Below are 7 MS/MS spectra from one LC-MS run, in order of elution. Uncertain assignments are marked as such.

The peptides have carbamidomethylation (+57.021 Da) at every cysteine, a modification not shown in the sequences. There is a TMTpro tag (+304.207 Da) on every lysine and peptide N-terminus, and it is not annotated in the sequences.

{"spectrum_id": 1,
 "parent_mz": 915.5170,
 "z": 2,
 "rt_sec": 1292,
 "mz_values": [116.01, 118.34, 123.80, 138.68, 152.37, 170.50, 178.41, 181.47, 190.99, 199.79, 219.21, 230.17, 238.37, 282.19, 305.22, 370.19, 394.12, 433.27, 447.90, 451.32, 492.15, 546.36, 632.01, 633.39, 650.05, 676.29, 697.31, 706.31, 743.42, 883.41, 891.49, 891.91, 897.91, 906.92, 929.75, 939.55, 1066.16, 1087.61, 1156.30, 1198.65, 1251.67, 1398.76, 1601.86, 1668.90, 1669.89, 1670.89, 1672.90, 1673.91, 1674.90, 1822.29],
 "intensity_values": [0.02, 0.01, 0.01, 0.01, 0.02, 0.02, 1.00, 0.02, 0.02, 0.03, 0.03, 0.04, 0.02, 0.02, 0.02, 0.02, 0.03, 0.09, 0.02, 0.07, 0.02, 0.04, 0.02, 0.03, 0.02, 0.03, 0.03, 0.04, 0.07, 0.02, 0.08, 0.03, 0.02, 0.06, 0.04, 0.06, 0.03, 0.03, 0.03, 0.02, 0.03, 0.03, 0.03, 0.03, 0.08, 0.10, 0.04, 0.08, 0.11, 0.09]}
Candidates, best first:
1. QLSSGNPVYEK [high]
Molecular formula: C69[13C]14H134N16[15N]4O25 | Protein's organism: Homo sapiens
Fragment assignments: {"b(1)": 433.27, "b(6)": 891.49, "y(1)": 451.32, "y(3)": 743.42, "y(5)": 939.55, "b(2)": 546.36, "b(8)": 1087.61, "b(3)": 633.39, "whole tag": 305.22}

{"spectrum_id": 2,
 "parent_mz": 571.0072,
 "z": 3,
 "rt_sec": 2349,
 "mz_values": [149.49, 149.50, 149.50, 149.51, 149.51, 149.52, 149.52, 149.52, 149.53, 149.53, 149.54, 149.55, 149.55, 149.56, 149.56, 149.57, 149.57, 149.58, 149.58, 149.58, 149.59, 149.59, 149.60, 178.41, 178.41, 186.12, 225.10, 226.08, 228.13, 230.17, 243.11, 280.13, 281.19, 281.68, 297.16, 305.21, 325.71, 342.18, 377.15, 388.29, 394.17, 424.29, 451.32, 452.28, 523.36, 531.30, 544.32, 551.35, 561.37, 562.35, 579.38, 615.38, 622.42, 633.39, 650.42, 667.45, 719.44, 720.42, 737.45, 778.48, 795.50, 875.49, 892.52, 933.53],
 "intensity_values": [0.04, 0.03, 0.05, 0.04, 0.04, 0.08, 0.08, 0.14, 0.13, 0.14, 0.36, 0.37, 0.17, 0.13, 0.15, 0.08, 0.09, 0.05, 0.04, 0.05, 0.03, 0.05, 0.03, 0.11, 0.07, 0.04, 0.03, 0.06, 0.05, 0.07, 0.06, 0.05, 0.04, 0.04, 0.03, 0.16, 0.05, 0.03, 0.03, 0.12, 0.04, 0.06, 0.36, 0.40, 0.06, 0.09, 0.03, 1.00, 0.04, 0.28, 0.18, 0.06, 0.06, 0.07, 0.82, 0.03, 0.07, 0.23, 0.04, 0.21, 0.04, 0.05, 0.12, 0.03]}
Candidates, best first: unassigned

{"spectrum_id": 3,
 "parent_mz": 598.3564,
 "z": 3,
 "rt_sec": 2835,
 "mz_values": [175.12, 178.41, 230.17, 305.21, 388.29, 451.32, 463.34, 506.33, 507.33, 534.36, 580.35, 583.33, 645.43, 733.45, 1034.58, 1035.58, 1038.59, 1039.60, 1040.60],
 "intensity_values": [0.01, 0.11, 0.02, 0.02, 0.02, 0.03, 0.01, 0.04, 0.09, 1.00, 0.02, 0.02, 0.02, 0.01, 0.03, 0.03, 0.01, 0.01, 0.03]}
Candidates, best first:
1. NIILM(ox)GPPGAGK as its M+1 isotope [very low]
2. N(deam)IILM(ox)GPPGAGK [very low]
The extra dalton could be deamidation or an isotope peak.
Fragment assignments (top candidate): {"y(1)": 451.32, "y(8) isotope": 1035.58, "y(8)": 1034.58, "whole tag": 305.21, "b(3)": 645.43, "y(5)": 733.45}

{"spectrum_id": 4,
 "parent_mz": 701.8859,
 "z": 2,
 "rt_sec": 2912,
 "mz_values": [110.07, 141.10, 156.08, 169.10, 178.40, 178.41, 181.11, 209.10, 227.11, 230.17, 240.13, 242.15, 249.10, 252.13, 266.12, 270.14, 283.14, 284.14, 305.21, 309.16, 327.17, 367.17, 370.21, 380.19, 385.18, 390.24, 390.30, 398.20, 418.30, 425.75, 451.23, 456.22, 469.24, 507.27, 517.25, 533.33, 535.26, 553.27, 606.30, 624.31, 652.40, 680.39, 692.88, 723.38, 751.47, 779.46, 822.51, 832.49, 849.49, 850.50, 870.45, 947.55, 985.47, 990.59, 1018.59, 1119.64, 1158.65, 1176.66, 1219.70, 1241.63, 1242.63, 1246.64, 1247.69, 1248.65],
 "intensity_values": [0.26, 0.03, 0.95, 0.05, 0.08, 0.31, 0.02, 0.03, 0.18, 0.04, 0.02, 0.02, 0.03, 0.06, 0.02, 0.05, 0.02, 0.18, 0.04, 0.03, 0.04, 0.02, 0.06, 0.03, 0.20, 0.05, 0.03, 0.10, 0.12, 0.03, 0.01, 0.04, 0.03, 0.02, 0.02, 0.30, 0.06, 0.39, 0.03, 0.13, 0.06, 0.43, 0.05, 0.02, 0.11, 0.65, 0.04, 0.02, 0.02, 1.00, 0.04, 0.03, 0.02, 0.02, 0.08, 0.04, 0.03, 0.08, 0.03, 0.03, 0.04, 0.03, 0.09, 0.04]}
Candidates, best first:
1. LDFVAPATGAH [high]
Molecular formula: C58[13C]7H100N14[15N]2O18 | Protein's organism: Homo sapiens
Fragment assignments: {"b(5)": 850.50, "y(1)": 156.08, "b(4)": 779.46, "b(3)": 680.39, "y(6)": 553.27, "b(2)": 533.33, "immonium H": 110.07, "y(4)": 385.18, "y(2)": 227.11, "y(3)": 284.14, "y(7)": 624.31, "b(1)": 418.30, "a(4)": 751.47, "internal-PATGA": 398.20, "b(10)": 1247.69, "b(9)": 1176.66, "b(7)": 1018.59, "a(3)": 652.40, "y(6)-H2O": 535.26, "internal-PAT-H2O": 252.13, "internal-PAT": 270.14, "internal-AP": 169.10, "precursor-H2O++": 692.88, "b(8)": 1119.64, "whole tag": 305.21, "internal-PATG": 327.17, "y(9)": 870.45, "a(5)": 822.51, "y(5)": 456.22, "a(1)": 390.30, "a(10)": 1219.70, "y(7)-H2O": 606.30, "internal-AP-CO": 141.10, "y(2)-H2O": 209.10, "b(9)-H2O": 1158.65, "b(6)": 947.55, "a(7)": 990.59, "y(8)": 723.38, "y(4)-H2O": 367.17, "y(3)-H2O": 266.12, "b(5)-H2O": 832.49, "y(10)": 985.47, "internal-APA": 240.13}

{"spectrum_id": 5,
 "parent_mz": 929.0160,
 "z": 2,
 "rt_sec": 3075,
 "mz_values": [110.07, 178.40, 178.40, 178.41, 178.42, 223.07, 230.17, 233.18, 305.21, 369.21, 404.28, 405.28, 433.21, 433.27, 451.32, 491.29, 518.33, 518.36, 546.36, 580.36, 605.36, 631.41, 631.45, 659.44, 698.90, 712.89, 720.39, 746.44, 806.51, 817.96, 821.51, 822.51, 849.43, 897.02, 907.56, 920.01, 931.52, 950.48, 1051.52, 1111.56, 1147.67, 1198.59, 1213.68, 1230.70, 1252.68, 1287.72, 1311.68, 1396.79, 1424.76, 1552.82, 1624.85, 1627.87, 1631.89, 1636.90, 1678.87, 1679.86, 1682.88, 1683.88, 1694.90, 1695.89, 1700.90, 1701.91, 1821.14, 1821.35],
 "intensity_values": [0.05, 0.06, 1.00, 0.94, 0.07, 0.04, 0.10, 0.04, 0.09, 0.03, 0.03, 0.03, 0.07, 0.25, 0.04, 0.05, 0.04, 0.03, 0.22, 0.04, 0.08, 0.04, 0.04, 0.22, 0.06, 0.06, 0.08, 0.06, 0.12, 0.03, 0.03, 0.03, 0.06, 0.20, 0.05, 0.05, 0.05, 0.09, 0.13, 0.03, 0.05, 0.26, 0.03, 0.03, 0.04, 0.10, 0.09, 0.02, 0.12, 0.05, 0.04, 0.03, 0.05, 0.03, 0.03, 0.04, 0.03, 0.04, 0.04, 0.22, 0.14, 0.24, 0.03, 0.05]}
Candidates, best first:
1. QLIFTTEDN(-nh3)GK [medium]
Fragment assignments: {"y(8)": 1198.59, "b(1)": 433.27, "b(3)": 659.44, "b(2)": 546.36, "y(7)": 1051.52, "y(10)": 1424.76, "b(4)": 806.51, "whole tag": 305.21, "y(9)": 1311.68, "y(6)": 950.48, "y(4)": 720.39, "y(3)": 605.36, "y(5)": 849.43, "b(5)": 907.56, "precursor-H2O++": 920.01, "b(8)": 1252.68, "a(3)": 631.45, "y(1)": 451.32, "a(2)": 518.36, "a(1)": 405.28}

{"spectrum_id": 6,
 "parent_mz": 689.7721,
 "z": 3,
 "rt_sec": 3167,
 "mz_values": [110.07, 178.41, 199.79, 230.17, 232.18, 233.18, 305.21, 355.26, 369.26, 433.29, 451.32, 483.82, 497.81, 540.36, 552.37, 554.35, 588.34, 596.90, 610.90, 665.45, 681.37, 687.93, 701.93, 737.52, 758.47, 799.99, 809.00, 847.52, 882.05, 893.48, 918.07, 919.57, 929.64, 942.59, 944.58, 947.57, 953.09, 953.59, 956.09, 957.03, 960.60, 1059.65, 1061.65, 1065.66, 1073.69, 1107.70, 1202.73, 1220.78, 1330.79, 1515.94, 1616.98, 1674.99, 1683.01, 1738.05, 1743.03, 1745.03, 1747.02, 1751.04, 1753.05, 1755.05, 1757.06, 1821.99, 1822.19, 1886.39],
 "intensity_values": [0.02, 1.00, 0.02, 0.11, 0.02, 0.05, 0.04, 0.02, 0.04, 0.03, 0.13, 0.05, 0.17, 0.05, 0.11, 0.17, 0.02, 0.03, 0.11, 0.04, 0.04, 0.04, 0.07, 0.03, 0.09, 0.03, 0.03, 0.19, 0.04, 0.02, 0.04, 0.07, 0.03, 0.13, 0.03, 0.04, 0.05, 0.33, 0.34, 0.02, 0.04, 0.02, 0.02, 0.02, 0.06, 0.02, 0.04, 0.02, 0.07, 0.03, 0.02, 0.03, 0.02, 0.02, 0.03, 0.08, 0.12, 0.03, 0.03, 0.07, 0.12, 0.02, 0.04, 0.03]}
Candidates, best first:
1. KQELLE(-h2o)ALTK [fairly high]
Molecular formula: C76[13C]21H166N16[15N]6O25 | Protein's organism: Homo sapiens
Fragment assignments: {"y(5)": 847.52, "b(4)++": 554.35, "b(3)++": 497.81, "y(6)-H2O": 942.59, "y(1)": 451.32, "y(2)": 552.37, "b(5)++": 610.90, "b(8)++": 758.47, "b(7)++": 701.93, "y(9)": 1330.79, "y(7)": 1073.69, "y(8)": 1202.73, "y(3)": 665.45, "b(1)++": 369.26, "whole tag": 305.21, "y(6)": 960.60, "b(2)++": 433.29, "b(8)": 1515.94, "b(1)": 737.52, "b(9)++": 809.00, "b(9)-H2O++": 799.99, "b(5)": 1220.78, "b(9)": 1616.98, "b(4)": 1107.70}

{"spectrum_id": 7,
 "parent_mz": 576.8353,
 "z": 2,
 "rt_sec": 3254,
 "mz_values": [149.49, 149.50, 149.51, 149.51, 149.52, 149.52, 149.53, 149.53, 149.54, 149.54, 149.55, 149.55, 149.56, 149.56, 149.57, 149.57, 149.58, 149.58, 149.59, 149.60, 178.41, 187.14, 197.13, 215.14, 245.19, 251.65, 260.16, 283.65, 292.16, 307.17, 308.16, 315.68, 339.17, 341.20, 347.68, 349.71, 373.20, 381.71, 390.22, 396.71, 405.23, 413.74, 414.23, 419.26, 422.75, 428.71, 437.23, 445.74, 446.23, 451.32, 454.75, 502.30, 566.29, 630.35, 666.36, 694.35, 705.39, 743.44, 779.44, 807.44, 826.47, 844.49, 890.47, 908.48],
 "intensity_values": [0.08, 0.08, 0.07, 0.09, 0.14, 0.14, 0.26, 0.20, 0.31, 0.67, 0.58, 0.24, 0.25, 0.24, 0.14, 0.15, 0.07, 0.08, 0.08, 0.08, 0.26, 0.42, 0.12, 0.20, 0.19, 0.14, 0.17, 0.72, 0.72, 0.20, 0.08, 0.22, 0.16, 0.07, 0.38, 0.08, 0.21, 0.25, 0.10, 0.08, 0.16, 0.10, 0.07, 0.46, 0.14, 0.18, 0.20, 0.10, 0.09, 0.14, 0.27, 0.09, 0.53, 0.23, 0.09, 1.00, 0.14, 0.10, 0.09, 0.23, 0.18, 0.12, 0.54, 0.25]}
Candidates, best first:
1. NM(ox)QITIL [high]
Molecular formula: C44[13C]7H90N10[15N]2O15S | Protein's organism: Homo sapiens
Fragment assignments: {"b(3)": 694.35, "b(5)-H2O": 890.47, "b(2)": 566.29, "b(1)": 419.26, "b(5)": 908.48, "b(4)": 807.44, "b(3)-CH4SO": 630.35, "y(2)": 245.19, "b(5)-CH4SO": 844.49, "b(4)-CH4SO": 743.44, "a(4)": 779.44, "b(2)-CH4SO": 502.30, "a(3)": 666.36}

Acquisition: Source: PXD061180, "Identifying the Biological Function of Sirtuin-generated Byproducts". The sample was prepared from Homo sapiens. The study asks whether O-acetyl-ADP-ribose, a byproduct of sirtuin deacetylation, and related metabolites bind proteins. HCT116 cell lysates were treated with water or each metabolite, heated over a temperature gradient, and the soluble proteome was quantified in one TMTpro multiplex using a proteome integral solubility (PISA) assay. The runs are basic reversed-phase fractions of that single multiplex. Recorded for this sample: strain: HCT116; material: cell lysate; extract: soluble fraction after 48-58 °C heat gradient; multiplexed treatments: water control, O-acetyl-ADP-ribose, ADP-ribose, nicotinamide, NAD, AMP (1 mM each). enzyme=trypsin. The peptide ions were fragmented by HCD; the mass spectrometer was Orbitrap Fusion Lumos.